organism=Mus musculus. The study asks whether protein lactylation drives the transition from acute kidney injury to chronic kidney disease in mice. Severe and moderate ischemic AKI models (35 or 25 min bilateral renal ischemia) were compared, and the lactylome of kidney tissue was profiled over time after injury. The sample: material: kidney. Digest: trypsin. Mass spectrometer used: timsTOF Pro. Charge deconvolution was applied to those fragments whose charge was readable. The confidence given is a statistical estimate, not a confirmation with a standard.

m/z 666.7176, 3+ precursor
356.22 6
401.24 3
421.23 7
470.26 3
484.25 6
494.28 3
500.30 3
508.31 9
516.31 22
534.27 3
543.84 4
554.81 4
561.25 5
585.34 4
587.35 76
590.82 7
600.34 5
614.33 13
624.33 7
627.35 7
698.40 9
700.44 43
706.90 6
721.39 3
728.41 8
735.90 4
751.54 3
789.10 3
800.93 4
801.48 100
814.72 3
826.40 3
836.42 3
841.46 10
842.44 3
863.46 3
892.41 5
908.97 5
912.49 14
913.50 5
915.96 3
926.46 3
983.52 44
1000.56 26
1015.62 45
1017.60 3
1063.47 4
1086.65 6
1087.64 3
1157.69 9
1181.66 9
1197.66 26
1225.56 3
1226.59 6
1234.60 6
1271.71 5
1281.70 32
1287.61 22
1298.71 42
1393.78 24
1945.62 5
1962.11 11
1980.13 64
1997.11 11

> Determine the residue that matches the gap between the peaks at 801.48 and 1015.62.
Between the peaks lies a gap of 214.14, matching lysine (K) with hydroxyisobutyrylation, for which the residue mass is 214.13.

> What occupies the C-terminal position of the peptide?
That is arginine (R).

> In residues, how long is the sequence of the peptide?
It contains 18 residues.

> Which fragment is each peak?
y7: 801.48
y5: 587.35
y8: 1015.62
b10: 983.52
y6: 700.44
b12: 1298.71
b12-NH3: 1281.70
b11: 1197.66
b13-H2O: 1393.78
y4: 516.31
b9: 912.49
b6: 614.33
b8: 841.46
y10: 1157.69
y8++: 508.31
b11-NH3++: 590.82
b8++: 421.23
y9: 1086.65
b3: 356.22
y9++: 543.84

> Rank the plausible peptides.
KVQSGNINAAK[+86.0368]TIADIIR
ID confidence: fairly confident

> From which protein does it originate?
T-complex protein 1 subunit gamma (Cct3, P80318), residues 21 to 38; it is shared, with other genes numbering 1.

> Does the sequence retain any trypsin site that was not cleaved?
Missed sites: 1, after K1.

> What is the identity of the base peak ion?
m/z: 801.48 | Ion: y7 | Description: the last 7 residues (TIADIIR), charge 1+